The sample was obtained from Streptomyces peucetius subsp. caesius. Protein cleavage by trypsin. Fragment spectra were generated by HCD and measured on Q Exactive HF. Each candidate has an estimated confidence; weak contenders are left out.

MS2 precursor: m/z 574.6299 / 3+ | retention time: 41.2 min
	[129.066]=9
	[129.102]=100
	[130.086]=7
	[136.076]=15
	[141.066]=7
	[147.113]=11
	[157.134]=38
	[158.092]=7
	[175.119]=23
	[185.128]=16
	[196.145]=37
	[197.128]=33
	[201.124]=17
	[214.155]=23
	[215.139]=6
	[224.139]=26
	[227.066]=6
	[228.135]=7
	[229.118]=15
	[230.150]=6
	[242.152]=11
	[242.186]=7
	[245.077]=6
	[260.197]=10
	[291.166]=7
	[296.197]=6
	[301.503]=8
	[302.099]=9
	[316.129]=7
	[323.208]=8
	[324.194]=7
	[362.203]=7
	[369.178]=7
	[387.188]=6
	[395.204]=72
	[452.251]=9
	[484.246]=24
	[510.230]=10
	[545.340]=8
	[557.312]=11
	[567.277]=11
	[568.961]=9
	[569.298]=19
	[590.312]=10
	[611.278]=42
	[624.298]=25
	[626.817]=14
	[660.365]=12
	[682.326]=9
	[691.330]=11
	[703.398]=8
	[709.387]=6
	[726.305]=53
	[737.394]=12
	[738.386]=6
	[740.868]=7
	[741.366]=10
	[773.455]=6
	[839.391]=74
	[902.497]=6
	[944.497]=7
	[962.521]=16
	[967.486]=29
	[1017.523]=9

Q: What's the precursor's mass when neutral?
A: That works out to 1720.868 Da: (m/z − 1.00728) × 3.

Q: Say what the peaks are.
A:
mz,ion
839.39,y7
395.20,y3
726.31,y6
611.28,y5
967.49,y8
224.14,b2-H2O
624.30,b6-H2O
484.25,y8++
175.12,y1
214.16,a2
569.30,y10++
201.12,internal-VE-CO
229.12,internal-VE
136.08,immonium Y
626.82,y11++
691.33,y12++
567.28,b5-H2O
242.15,b2
510.23,y4
741.37,y13++ isotope
682.33,y12-H2O++
302.10,internal-EDG
452.25,b4-H2O
323.21,b3-H2O
158.09,y1-NH3
740.87,y13++
324.19,b3-NH3
242.19,internal-IK
227.07,internal-ED-H2O
245.08,internal-ED

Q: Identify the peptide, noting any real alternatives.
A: QLVEDGIKLDTDGYR (prob. 99%)
Likely also present: ALGTTLLDASGK, charge 2, m/z 573.82; its peaks: y1 147.11, b2 185.13, y3 291.17, y4 362.20, y6 590.31, y7 703.40, y10 962.52